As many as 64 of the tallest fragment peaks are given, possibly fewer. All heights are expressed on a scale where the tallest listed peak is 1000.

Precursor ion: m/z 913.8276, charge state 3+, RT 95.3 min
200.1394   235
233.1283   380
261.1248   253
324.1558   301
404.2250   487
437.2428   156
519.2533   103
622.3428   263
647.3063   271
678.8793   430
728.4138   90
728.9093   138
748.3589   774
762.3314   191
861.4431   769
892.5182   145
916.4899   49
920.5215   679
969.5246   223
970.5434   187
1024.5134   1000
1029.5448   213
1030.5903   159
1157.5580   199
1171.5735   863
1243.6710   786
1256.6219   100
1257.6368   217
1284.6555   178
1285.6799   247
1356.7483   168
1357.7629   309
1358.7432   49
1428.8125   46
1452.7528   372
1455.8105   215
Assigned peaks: 404.2250 = y3+, 519.2533 = y4+, 647.3063 = y5+, 324.1558 = y5++, 748.3589 = y6+, 861.4431 = y7+, 1024.5134 = y8+, 1171.5735 = y9+, 1284.6555 = y10+, 920.5215 = b8+, 1243.6710 = b11+, 622.3428 = b11++, 1356.7483 = b12+, 678.8793 = b12++, 1455.8105 = b13+, 728.4138 = b13++, 437.2428 = internal-IPPE, 728.9093 = b13++ 13C
First choice: VDLPERPIPPEIVIFYITQDTQR, probability 99%
Mods: none
Matched intensity: 68%
Bonds covered: 11 of 22
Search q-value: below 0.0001

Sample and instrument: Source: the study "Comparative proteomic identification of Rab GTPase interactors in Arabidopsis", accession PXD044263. The sample was prepared from Arabidopsis thaliana. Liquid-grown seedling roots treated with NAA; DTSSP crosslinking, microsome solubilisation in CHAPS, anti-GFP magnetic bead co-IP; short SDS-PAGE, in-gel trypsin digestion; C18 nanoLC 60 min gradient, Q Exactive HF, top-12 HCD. The sample: strain: Col-0; material: roots; treatment: naphthyl acetic acid; dose: 5 µM; time: 3 days after treatment (17 days growth); medium: 0.3x Murashige and Skoog, 1% sucrose, liquid; extract: anti-GFP co-immunoprecipitation of crosslinked microsomes. Proteins were proteolysed with trypsin.